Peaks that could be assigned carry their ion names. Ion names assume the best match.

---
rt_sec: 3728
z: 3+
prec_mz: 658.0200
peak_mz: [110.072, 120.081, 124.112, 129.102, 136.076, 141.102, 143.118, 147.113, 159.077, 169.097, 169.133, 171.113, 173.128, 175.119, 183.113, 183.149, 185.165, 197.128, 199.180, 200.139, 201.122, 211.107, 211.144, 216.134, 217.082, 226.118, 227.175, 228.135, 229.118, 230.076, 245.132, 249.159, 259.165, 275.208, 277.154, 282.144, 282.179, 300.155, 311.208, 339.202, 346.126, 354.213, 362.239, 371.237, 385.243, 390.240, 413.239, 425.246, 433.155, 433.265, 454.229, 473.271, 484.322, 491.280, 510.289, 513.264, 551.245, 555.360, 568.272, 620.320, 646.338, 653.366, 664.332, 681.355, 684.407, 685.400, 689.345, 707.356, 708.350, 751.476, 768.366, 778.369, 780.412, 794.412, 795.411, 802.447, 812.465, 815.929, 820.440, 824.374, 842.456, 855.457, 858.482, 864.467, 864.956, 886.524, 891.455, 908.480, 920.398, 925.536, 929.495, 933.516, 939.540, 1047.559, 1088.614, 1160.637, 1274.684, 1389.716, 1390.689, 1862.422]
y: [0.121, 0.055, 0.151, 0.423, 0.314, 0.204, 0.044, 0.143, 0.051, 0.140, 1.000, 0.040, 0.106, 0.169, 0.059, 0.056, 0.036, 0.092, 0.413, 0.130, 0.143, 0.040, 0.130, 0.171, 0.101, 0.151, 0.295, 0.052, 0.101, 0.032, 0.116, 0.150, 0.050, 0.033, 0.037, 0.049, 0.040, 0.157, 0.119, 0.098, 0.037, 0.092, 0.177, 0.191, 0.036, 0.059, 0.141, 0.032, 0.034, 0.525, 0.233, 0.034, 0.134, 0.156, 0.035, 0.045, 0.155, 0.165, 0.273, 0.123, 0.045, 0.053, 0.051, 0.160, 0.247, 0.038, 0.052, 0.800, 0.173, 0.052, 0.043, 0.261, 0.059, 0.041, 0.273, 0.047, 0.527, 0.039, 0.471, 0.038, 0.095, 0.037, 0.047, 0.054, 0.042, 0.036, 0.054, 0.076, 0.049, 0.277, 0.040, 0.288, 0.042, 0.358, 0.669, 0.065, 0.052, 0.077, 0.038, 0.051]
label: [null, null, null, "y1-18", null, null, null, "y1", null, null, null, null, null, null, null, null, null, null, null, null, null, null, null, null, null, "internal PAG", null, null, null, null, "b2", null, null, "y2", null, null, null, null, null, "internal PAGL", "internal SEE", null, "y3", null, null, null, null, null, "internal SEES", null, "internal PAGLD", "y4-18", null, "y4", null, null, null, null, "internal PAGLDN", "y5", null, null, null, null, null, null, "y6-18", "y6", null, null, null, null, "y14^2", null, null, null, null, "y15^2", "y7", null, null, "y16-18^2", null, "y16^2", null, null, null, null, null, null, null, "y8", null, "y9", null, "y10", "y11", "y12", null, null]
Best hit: LMPAGLDNLNLISEESKK
Assignment confidence: 99%
Modifications: none; Elemental formula: C85H146N22O29S; Calculated monoisotopic mass: 1971.0347 Da; Mass error: +1.8 ppm; Cleavages seen: 15 of 17; Taxon: Apis mellifera; Precursor neutral mass: 1971.038 Da

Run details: Organism(s): Apis mellifera. The protease used was trypsin. Instrument: Q Exactive.